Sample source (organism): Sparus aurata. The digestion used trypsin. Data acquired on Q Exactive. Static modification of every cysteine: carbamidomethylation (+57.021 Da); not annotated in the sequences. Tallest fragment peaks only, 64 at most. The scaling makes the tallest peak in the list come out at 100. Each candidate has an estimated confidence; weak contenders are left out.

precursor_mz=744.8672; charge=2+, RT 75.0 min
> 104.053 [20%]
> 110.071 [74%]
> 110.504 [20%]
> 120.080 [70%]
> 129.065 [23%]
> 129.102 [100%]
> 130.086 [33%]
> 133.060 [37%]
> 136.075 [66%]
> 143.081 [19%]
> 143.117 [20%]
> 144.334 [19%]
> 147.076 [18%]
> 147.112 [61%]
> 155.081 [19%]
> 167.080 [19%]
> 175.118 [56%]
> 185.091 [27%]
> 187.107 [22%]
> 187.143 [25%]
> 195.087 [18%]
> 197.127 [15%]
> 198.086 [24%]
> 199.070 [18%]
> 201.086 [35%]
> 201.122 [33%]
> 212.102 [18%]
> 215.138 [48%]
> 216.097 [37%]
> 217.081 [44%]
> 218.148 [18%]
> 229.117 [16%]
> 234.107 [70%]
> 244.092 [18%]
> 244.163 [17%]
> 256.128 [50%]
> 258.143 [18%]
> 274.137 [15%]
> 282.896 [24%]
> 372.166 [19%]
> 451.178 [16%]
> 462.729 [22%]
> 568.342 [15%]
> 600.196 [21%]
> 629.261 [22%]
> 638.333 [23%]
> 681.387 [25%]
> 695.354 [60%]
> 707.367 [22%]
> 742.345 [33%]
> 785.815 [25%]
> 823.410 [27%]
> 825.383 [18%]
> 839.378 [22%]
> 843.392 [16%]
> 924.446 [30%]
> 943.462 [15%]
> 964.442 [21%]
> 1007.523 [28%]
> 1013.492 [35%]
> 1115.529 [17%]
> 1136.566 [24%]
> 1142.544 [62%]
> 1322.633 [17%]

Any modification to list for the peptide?
Modifications to report: none.

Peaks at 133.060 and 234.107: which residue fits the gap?
The residue mass of threonine (T) is 101.048, which matches the gap of 101.047.

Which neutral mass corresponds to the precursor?
From (m/z − 1.00728) × 2 we get 1487.720 Da.

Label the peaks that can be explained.
133.060 [y1]; 234.107 [y2]; 372.166 [b3]; 629.261 [b5]; 742.345 [b6]; 843.392 [b7]; 1013.492 [b9]; 1142.544 [b10]; 216.097 [y2-18]; 217.081 [y2-17]; 825.383 [b7-18]; 924.446 [b8-18]; 462.729 [b8-18^2]; 110.071 [immonium H]; 136.075 [immonium Y]

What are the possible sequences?
AYHEQLTVAEITN [very high]

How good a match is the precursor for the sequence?
From the calculated m/z, 744.8701, an error of -3.9 ppm follows.

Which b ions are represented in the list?
b3, b5, b6, b7, b9 and b10.

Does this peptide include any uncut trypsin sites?
No, none.